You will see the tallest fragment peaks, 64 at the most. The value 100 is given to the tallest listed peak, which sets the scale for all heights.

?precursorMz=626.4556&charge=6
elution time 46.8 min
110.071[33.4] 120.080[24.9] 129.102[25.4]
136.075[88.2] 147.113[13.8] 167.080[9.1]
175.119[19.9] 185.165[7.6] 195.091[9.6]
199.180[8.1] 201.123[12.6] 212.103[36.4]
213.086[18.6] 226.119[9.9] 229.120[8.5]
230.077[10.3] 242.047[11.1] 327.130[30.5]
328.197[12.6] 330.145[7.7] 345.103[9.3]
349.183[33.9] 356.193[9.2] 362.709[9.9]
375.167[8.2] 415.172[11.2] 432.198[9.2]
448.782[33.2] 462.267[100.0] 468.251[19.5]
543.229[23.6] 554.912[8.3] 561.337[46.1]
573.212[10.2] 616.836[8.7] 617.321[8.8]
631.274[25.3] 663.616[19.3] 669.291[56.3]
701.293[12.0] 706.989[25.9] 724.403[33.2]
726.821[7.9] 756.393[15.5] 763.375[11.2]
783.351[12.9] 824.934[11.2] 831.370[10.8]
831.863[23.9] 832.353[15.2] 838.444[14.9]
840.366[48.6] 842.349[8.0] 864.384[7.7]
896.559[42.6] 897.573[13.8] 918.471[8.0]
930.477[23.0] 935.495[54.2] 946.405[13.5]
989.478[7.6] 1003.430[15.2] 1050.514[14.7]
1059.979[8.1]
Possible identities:
#1 HGGYQPSDEHKTDLNPDNLQGGDDLDPNYVLSSR - 99%
Modifications: none
Precursor mass error: -1.1 ppm
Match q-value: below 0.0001
Taxon: Mus musculus
Residues whose order the peaks leave open: H1-G2, G3-Y4, P6-D8, E9-T12, Q20-D24
Fragment annotation:
110.071[33.4][imm(H)] 120.080[24.9][unassigned] 129.102[25.4][unassigned]
136.075[88.2][imm(Y)] 147.113[13.8][unassigned] 167.080[9.1][unassigned]
175.119[19.9][y1] 185.165[7.6][unassigned] 195.091[9.6][b2]
199.180[8.1][unassigned] 201.123[12.6][int LS] 212.103[36.4][int NP]
213.086[18.6][int PD] 226.119[9.9][int QP] 229.120[8.5][int DL]
230.077[10.3][int DN] 242.047[11.1][unassigned] 327.130[30.5][int NPD]
328.197[12.6][unassigned] 330.145[7.7][unassigned] 345.103[9.3][int GGDD]
349.183[33.9][y3] 356.193[9.2][int NLQ] 362.709[9.9][y6^2]
375.167[8.2][int PNY] 415.172[11.2][b4] 432.198[9.2][unassigned]
448.782[33.2][unassigned] 462.267[100.0][y4] 468.251[19.5][y8^2]
543.229[23.6][b5] 554.912[8.3][unassigned] 561.337[46.1][y5]
573.212[10.2][unassigned] 616.836[8.7][unassigned] 617.321[8.8][unassigned]
631.274[25.3][b17^3] 663.616[19.3][unassigned] 669.291[56.3][b12^2]
701.293[12.0][unassigned] 706.989[25.9][b19^3] 724.403[33.2][y6]
726.821[7.9][b13^2] 756.393[15.5][unassigned] 763.375[11.2][unassigned]
783.351[12.9][b14^2] 824.934[11.2][unassigned] 831.370[10.8][b15-18^2]
831.863[23.9][b15-17^2] 832.353[15.2][unassigned] 838.444[14.9][y7]
840.366[48.6][b15^2] 842.349[8.0][b8] 864.384[7.7][b24^3]
896.559[42.6][unassigned] 897.573[13.8][unassigned] 918.471[8.0][y8-17]
930.477[23.0][unassigned] 935.495[54.2][y8] 946.405[13.5][b17^2]
989.478[7.6][y18^2] 1003.430[15.2][b18^2] 1050.514[14.7][y9]
1059.979[8.1][b19^2]

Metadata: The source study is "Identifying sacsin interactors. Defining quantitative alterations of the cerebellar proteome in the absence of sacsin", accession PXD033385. Species in the dataset: Homo sapiens and Mus musculus. Recorded for this sample: strain: C57BL/6; material: cerebellum; genotype: Sacs knockout; extract: whole tissue lysate (8 M urea); method: Orbitrap Exploris 480. Digestion: trypsin. Precursor fragmentation: HCD.